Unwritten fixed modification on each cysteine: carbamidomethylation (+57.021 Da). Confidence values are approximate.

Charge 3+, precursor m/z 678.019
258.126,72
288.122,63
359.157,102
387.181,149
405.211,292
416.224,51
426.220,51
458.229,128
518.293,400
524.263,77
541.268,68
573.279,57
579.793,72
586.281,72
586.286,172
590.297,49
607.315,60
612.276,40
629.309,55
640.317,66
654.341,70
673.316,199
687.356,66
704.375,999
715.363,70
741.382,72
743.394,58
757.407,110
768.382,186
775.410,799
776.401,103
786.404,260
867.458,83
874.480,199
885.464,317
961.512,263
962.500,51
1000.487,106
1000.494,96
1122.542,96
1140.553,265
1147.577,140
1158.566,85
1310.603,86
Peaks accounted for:
- y4, 405.211
- y5, 518.293
- y6, 704.375
- y7, 775.410
- y8, 874.480
- y9, 961.512
- y11, 1147.577
- y19 3+, 654.341
- b4, 359.157
- b5, 458.229
- b6, 586.281
- b7, 673.316
- b8, 786.404
- b9, 885.464
- b10, 1000.494
- b12, 1158.566
- y7-H2O, 757.407
- b9-H2O, 867.458
- b12-H2O, 1140.553
- int. AW, 258.126
- int. TGE, 288.122
Proposed peptide: ATGEVQSLVDASVAWIGNSK
Conf.: 99%
Calculated mass: 2031.0273 Da; Explained intensity: 73%; Cleavages seen: 14 of 19; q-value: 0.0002; Order not fixed by the main ion series: T2-E4, G17-K20

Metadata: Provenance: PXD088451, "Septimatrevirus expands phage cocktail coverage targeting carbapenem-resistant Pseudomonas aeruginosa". The digestion used trypsin. Spectra from timsTOF HT.